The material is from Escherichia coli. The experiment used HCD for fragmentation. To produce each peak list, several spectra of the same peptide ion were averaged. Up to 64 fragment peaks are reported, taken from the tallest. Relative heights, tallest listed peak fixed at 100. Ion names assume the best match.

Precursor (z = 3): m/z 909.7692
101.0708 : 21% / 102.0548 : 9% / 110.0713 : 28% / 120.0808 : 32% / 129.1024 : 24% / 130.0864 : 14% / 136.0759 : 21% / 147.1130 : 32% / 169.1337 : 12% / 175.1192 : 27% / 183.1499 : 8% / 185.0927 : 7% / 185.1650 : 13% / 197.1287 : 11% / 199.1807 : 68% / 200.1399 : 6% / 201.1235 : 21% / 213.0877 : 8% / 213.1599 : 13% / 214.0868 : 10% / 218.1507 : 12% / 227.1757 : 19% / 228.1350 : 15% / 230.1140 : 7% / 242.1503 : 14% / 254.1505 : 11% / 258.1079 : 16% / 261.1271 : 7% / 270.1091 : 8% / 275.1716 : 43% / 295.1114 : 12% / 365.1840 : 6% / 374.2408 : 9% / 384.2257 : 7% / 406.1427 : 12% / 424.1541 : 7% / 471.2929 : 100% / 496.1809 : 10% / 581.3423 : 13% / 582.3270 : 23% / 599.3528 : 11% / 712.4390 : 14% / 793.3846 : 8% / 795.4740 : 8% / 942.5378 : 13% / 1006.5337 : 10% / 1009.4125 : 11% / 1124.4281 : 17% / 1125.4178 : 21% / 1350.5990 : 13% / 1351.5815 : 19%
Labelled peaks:
101.0708 imm. Q
102.0548 imm. E
110.0713 imm. H
120.0808 imm. F
129.1024 y_1-H2O
130.0864 y_1-NH3
147.1130 y_1
169.1337 int(PV-CO)
197.1287 int(PV)
199.1807 a_2
200.1399 y_2-H2O
201.1235 y_2-NH3
218.1507 y_2
227.1757 b_2
228.1350 int(VGA)
230.1140 int(QE-CO)
242.1503 int(IQ)
254.1505 int(PVG)
258.1079 int(QE)
261.1271 int(M[Oxidation]I)
275.1716 y_3
295.1114 int(FM[Oxidation])
374.2408 y_4
406.1427 int(EFM[Oxidation]-H2O)
424.1541 int(EFM[Oxidation])
471.2929 y_5
582.3270 y_6-NH3
599.3528 y_6
712.4390 y_7
793.3846 b_8
795.4740 y_8-CH4SO
942.5378 y_9-CH4SO
1006.5337 y_9
1351.5815 b_13
Likeliest peptide: IIN[Deamidated]GGEHADNN[Deamidated]VDIQEFM[Oxidation]IQPVGAK, 0.50; or IIN[Deamidated]GGEHADN[Deamidated]NVDIQEFM[Oxidation]IQPVGAK, 0.40
Positional isomers that this scan does not fully resolve.
Protein's organism: Escherichia coli